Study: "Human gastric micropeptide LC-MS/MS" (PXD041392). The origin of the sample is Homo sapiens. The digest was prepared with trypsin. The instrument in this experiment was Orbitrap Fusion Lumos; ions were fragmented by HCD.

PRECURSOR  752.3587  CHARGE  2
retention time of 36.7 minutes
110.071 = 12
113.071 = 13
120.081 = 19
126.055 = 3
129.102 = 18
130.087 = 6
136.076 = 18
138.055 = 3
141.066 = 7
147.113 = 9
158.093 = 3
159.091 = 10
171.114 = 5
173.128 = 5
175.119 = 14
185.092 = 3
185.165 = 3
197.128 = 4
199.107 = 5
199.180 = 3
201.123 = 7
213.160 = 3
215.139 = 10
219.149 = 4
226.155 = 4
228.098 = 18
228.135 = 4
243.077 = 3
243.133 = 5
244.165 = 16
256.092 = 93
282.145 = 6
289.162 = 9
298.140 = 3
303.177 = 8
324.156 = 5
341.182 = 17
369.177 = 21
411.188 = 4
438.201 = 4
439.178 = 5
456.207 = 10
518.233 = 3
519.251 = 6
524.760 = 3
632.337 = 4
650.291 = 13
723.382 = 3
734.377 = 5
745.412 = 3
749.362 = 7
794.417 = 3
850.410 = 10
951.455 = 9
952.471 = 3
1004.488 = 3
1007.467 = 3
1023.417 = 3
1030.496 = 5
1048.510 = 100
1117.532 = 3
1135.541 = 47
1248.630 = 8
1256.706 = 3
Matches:
* [Delta:H(2)C(2)]-NDLSPTTVMSEGAR - very likely
Mods: an acetaldehyde adduct on the N-terminus; Calculated monoisotopic mass: 1502.7035 Da; Mass error: -0.4 ppm; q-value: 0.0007; Protein: Flavin reductase (NADPH) (BLVRB, P30043); Residues: 79-92; Organism: Homo sapiens; Precursor neutral mass: 1502.703 Da; Order taken from the database: S10-E11, G12-A13
Peaks accounted for: 113.071 (a1), 141.066 (b1), 158.093 (y1-NH3), 171.114 (internal PT-CO), 173.128 (internal LS-CO), 175.119 (y1), 185.092 (internal SP), 199.107 (internal PT), 201.123 (internal LS), 228.098 (a2), 256.092 (b2), 303.177 (y3), 341.182 (a3), 369.177 (b3), 438.201 (b4-H2O), 439.178 (b4-NH3), 456.207 (b4), 519.251 (y5), 524.760 (y10^2), 650.291 (y6), 749.362 (y7), 850.410 (y8), 951.455 (y9), 1030.496 (y10-H2O), 1048.510 (y10), 1117.532 (y11-H2O), 1135.541 (y11), 1248.630 (y12)